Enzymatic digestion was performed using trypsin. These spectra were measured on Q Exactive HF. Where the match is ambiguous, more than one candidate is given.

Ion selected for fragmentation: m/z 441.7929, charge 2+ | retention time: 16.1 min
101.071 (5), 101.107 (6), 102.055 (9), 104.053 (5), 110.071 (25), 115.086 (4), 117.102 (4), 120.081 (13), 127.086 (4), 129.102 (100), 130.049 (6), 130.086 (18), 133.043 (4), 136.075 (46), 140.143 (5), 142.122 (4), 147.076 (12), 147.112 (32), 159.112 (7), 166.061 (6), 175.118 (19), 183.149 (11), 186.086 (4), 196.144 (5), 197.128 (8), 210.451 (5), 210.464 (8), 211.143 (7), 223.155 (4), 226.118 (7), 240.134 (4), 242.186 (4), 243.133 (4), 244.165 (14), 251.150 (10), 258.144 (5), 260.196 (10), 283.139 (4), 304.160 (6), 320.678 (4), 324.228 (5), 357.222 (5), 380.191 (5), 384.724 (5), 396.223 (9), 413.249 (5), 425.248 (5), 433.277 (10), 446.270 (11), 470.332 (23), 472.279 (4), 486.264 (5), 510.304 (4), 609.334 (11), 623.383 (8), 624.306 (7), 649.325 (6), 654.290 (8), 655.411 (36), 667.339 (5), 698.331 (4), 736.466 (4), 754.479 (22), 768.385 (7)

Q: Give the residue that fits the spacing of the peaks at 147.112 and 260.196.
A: The separation is 113.084, consistent with leucine or isoleucine (L/I) at residue mass 113.084.

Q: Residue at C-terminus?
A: K = lysine.

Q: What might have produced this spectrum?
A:
  KVGQPLLK (prob. 0.99)

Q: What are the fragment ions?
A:
ion	m/z
Q immonium	101.071
a1	101.107
y1-H2O	129.102
y1-NH3	130.086
y1	147.112
b2-NH3	211.143
y2-H2O	242.186
y2	260.196
int. GQP	283.139
int. PLL	324.228
b4-NH3	396.223
b4	413.249
prec-NH3²⁺	433.277
y4	470.332
b5	510.304
b6	623.383
y6	655.411
b7	736.466
y7	754.479

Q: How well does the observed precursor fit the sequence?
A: m/z calculated: 441.7922. Resulting error: +1.6 ppm.

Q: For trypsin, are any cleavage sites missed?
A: 1, namely after K1.